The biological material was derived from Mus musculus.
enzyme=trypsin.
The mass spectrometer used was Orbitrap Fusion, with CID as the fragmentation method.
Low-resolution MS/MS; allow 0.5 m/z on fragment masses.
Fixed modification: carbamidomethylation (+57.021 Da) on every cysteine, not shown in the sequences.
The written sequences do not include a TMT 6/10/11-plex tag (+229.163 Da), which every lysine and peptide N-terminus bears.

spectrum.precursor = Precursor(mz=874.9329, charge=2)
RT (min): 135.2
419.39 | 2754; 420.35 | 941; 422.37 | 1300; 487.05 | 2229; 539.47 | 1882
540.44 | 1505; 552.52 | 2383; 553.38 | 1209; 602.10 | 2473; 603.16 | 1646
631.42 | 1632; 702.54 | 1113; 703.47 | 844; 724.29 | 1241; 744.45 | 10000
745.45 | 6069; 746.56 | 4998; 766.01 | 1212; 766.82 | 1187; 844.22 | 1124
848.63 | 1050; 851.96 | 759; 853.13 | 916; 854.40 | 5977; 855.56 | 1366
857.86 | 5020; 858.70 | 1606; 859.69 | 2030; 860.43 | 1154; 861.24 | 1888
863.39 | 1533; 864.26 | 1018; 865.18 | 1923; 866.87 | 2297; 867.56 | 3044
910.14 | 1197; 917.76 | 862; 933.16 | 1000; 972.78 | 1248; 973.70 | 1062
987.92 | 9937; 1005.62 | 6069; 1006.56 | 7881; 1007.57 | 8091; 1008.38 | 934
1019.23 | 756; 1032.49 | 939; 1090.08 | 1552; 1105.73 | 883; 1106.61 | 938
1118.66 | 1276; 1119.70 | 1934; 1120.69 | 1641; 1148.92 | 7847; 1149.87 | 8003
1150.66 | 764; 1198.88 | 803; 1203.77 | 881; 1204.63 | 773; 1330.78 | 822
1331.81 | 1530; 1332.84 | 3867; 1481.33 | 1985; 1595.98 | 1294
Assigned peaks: 419.39 (y3), 631.42 (y5), 744.45 (y6), 859.69 (y7), 1203.77 (y10), 1331.81 (y11), 1005.62 (b7), 1118.66 (b8), 1330.78 (b10), 420.35 (y3 isotope), 745.45 (y6 isotope), 1204.63 (y10 isotope)
Top candidate: GMQVNMDIPDMLR (probable)
Mods: only the fixed ones
Theoretical neutral mass: 1747.8622 Da
Cleavages seen: 6 of 12
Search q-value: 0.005
Protein match: Nebulette (Nebl, B7ZCI2)
Location: 535-547
Organism: Mus musculus
Precursor neutral mass: 1747.851 Da
Order not shown by the fragments: G1-M2, V4-M6, P9-D10, M11-R13